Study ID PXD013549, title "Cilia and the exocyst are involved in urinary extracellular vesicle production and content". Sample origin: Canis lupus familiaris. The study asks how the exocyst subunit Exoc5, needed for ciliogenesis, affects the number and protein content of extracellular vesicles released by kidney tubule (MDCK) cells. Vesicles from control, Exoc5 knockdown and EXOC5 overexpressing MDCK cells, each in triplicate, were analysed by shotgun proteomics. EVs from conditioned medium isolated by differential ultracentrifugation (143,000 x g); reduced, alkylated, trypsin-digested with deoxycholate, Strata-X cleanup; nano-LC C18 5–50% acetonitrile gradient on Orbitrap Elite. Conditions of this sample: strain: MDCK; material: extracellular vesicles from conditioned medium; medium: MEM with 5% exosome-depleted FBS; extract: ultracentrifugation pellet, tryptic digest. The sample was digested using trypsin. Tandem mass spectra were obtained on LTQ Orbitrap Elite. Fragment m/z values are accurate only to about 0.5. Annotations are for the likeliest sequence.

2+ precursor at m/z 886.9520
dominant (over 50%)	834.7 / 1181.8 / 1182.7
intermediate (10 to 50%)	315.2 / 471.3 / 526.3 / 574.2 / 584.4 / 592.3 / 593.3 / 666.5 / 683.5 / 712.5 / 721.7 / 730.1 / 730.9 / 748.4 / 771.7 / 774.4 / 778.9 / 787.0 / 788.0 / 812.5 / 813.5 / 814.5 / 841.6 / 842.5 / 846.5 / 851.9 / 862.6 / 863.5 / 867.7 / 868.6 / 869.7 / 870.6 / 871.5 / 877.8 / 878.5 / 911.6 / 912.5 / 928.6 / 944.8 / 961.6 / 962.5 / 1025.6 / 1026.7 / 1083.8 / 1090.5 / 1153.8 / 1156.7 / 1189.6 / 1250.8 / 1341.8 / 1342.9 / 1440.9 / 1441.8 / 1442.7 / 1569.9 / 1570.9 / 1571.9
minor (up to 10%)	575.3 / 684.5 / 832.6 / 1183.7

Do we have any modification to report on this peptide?
Yes, report carbamidomethylation on C12.

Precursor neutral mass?
It is 1771.889 Da, since (m/z − 1.00728) × 2 gives that value.

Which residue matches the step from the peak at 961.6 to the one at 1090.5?
That is a gap of 128.9, so it matches glutamate (E) (residue mass 129.0).

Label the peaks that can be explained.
[(315.2, "b3"), (471.3, "b4"), (584.4, "b5"), (592.3, "y5"), (593.3, "y5 iso1"), (666.5, "b6-NH3"), (683.5, "b6"), (684.5, "b6 iso1"), (730.1, "y13^2"), (748.4, "y7"), (812.5, "b7"), (813.5, "b7 iso1"), (862.6, "y8"), (863.5, "y8 iso1"), (877.8, "precursor-H2O^2"), (911.6, "b8"), (912.5, "b8 iso1"), (961.6, "y9"), (962.5, "y9 iso1"), (1025.6, "b9"), (1090.5, "y10"), (1181.8, "b11"), (1182.7, "b11 iso1"), (1189.6, "y11"), (1341.8, "b12"), (1342.9, "b12 iso1"), (1440.9, "b13"), (1569.9, "b14"), (1570.9, "b14 iso1")]

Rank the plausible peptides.
AQDRIVEVNGVC(+57.02)VEGK
Chance of being right: 0.99
Lower-ranked matches: n/a

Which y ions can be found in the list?
y5, y7, y8, y9, y10, y11 and y13.